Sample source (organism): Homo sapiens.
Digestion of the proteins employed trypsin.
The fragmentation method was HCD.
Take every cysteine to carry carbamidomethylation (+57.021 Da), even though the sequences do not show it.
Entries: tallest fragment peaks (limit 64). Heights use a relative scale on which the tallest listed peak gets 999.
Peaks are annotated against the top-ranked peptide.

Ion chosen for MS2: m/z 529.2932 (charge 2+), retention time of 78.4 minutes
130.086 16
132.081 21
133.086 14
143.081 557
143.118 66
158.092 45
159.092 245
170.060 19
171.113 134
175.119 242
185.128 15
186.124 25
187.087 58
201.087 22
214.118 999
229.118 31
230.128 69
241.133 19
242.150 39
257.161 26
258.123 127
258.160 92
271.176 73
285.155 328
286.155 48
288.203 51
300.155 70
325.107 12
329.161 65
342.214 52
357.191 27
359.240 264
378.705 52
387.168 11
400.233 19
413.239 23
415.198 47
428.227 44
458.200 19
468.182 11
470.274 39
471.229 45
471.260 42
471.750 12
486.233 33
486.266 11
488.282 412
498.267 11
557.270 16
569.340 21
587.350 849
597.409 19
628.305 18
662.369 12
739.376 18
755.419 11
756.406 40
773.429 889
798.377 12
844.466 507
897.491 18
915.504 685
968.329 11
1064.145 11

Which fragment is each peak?
175.12 y1 +R, 288.20 y2 +L, 359.24 y3 +A, 488.28 y4 +E, 587.35 y5 +V, 773.43 y6 +W, 844.47 y7 +A, 915.50 y8 +A, 143.08 b1 +(carb)-V, 214.12 b2 +A, 285.16 b3 +A, 471.23 b4 +W, 158.09 y1-NH3, 271.18 y2-NH3, 342.21 y3-NH3, 470.27 y4-H2O, 471.26 y4-NH3, 569.34 y5-H2O, 755.42 y6-H2O, 756.41 y6-NH3, 378.71 y6-NH3^2, 897.49 y8-H2O, 186.12 a2, 257.16 a3, 185.13 int. AL, 201.09 int. EA, 229.12 int. VE, 230.13 int. AW-CO, 258.12 int. AW, 258.16 int. WV-CO, 286.16 int. WV, 300.16 int. VEA, 329.16 int. AAW, 357.19 int. AWV, 413.24 int. VEAL, 415.20 int. WVE, 428.23 int. AAWV, 486.23 int. AWVE, 159.09 immonium W

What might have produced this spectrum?
(carb)-VAAWVEALR
Est. probability: 0.99

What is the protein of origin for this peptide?
CDKN2A-interacting protein (CDKN2AIP, Q9NXV6), residues 15 to 23.

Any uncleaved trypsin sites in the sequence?
No missed cleavages.

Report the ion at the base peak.
The peak at m/z 214.118 is assigned to b2, which represents the first 2 residues (VA), charge 1+.